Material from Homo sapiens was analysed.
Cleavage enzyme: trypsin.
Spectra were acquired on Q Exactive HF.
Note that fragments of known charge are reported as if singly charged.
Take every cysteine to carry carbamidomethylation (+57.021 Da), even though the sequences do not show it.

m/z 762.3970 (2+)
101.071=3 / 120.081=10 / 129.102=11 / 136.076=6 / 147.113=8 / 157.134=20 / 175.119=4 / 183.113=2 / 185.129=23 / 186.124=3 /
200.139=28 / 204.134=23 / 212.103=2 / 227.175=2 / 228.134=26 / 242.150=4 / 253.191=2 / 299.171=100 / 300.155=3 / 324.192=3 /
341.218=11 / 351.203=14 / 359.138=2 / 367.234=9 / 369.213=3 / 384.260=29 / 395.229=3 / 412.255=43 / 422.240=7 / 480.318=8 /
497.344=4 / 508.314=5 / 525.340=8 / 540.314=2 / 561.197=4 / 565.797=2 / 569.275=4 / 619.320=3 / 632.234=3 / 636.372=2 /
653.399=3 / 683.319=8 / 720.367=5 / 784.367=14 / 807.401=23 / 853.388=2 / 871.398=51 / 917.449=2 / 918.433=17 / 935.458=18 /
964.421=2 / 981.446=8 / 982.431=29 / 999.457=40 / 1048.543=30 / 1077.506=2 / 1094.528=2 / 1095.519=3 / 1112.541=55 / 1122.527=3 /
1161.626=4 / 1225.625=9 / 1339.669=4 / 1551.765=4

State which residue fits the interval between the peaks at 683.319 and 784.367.
The difference is 101.048, which corresponds to threonine (T), residue mass 101.048.

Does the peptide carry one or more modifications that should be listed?
Yes, the peptide is modified: oxidation on M10.

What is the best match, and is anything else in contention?
ALNILQSTNM[+15.9949]AFGK
Confidence in the match: 0.99

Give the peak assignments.
immonium Q	101.071
immonium F	120.081
y1-H2O	129.102
y1	147.113
a2	157.134
b2	185.129
y2-H2O	186.124
int. LN-CO	200.139
y2	204.134
int. IL	227.175
int. LN	228.134
int. LQ	242.150
b3	299.171
int. LNI	341.218
y3	351.203
a4	384.260
b4-NH3	395.229
b4	412.255
y4	422.240
a5	497.344
b5-NH3	508.314
b5	525.340
y5	569.275
y6-CH4SO	619.320
b6-NH3	636.372
b6	653.399
y6	683.319
y7-CH4SO	720.367
y7	784.367
y8-CH4SO	807.401
y8-H2O	853.388
y8	871.398
y9-CH4SO	935.458
y9-H2O	981.446
y9-NH3	982.431
y9	999.457
y10-CH4SO	1048.543
y10-H2O	1094.528
y10-NH3	1095.519
y10	1112.541
y11-CH4SO	1161.626
y11	1225.625
y12	1339.669

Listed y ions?
y1, y2, y3, y4, y5, y6, y7, y8, y9, y10, y11 and y12.

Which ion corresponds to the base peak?
You are looking at b3 at m/z 299.171, which corresponds to the first 3 residues (ALN), charge 1+.